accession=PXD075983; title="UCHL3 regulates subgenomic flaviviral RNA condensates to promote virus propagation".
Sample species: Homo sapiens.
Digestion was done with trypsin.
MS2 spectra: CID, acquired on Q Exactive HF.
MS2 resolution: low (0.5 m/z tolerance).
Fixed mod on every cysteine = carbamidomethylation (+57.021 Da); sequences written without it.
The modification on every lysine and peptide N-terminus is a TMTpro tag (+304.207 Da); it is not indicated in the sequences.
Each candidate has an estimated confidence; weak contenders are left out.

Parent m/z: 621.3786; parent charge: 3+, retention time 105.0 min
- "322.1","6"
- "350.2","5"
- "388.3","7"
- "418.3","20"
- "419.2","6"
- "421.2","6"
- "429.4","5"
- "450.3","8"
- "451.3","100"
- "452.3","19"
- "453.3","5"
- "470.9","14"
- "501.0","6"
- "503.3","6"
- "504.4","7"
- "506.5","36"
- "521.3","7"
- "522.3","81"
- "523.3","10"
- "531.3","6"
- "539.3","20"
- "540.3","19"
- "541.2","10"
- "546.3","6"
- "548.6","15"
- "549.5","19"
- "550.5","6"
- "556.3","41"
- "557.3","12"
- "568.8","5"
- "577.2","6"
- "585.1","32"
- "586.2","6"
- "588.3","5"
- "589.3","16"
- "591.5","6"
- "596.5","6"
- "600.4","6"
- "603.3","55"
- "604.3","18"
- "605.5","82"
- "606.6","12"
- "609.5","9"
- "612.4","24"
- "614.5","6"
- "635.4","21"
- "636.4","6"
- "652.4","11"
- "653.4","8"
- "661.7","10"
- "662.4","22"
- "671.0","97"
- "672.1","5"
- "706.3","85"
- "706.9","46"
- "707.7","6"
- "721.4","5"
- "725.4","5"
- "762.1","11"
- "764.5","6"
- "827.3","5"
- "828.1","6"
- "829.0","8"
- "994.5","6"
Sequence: LPPITGGASELAK
Estimated confidence: firm
Other candidates: nothing close
Mods: only the fixed ones
Error: -1.6 ppm
Share of listed intensity explained: 53%
Backbone bonds with an ion: 9 of 12
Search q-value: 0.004
Protein match: Protein LIAT1 (LIAT1, Q6ZQX7)
Measured neutral mass: 1861.114 Da
Identified fragments:
- "322.1","6" (?)
- "350.2","5" (?)
- "388.3","7" (?)
- "418.3","20" (b1)
- "419.2","6" (b1 13C)
- "421.2","6" (?)
- "429.4","5" (?)
- "450.3","8" (?)
- "451.3","100" (y1)
- "452.3","19" (y1 13C)
- "453.3","5" (?)
- "470.9","14" (b7²⁺)
- "501.0","6" (?)
- "503.3","6" (?)
- "504.4","7" (y2-H2O)
- "506.5","36" (b8²⁺)
- "521.3","7" (?)
- "522.3","81" (y2)
- "523.3","10" (y2 13C)
- "531.3","6" (?)
- "539.3","20" (?)
- "540.3","19" (?)
- "541.2","10" (?)
- "546.3","6" (?)
- "548.6","15" (?)
- "549.5","19" (?)
- "550.5","6" (?)
- "556.3","41" (?)
- "557.3","12" (?)
- "568.8","5" (?)
- "577.2","6" (?)
- "585.1","32" (?)
- "586.2","6" (?)
- "588.3","5" (?)
- "589.3","16" (?)
- "591.5","6" (?)
- "596.5","6" (?)
- "600.4","6" (?)
- "603.3","55" (?)
- "604.3","18" (?)
- "605.5","82" (b10-H2O²⁺)
- "606.6","12" (?)
- "609.5","9" (?)
- "612.4","24" (b3)
- "614.5","6" (b10²⁺)
- "635.4","21" (y3)
- "636.4","6" (y3 13C)
- "652.4","11" (?)
- "653.4","8" (?)
- "661.7","10" (?)
- "662.4","22" (?)
- "671.0","97" (b11²⁺)
- "672.1","5" (?)
- "706.3","85" (b12²⁺)
- "706.9","46" (?)
- "707.7","6" (?)
- "721.4","5" (?)
- "725.4","5" (b4)
- "762.1","11" (?)
- "764.5","6" (y4)
- "827.3","5" (?)
- "828.1","6" (?)
- "829.0","8" (?)
- "994.5","6" (?)